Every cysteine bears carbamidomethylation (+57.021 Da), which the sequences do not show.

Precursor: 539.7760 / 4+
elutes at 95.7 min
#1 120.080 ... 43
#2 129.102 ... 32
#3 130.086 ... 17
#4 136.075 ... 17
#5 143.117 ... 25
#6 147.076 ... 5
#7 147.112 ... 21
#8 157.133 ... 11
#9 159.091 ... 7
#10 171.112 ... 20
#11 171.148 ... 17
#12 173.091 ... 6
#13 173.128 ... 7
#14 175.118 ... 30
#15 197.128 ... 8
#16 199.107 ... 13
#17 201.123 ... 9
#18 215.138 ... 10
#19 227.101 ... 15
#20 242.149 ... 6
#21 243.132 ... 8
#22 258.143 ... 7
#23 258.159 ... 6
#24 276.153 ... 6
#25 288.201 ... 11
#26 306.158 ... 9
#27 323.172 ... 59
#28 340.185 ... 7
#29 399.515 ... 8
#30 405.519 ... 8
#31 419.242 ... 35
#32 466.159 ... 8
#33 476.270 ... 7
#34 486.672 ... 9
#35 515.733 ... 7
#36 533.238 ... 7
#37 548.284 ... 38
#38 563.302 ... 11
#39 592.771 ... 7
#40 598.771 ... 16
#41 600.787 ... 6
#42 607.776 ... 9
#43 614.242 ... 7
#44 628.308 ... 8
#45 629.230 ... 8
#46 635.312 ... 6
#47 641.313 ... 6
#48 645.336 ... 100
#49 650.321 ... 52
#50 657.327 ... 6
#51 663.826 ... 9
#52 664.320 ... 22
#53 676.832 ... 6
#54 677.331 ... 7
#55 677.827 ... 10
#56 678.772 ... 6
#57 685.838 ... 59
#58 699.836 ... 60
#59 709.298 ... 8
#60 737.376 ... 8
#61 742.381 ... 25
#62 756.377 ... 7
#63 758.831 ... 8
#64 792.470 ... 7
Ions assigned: none
Leading candidate: unidentified
Precursor neutral mass: 2155.075 Da

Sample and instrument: Species sampled: Mus musculus. The study examines how pancreatic cancer-induced cachexia changes the active kinome of skeletal muscle. Mice received orthotopic pancreatic cancer cells or a sham surgery. Quadriceps muscle was collected when tumour-bearing mice showed cachexia and was profiled by kinase inhibitor bead enrichment and LC-MS/MS. Sample conditions: strain: C57BL/6J; material: quadriceps muscle; extract: multiplexed kinase inhibitor bead enrichment. Enzyme used for proteolysis: trypsin. Instrument = Q Exactive HF; fragmentation = HCD.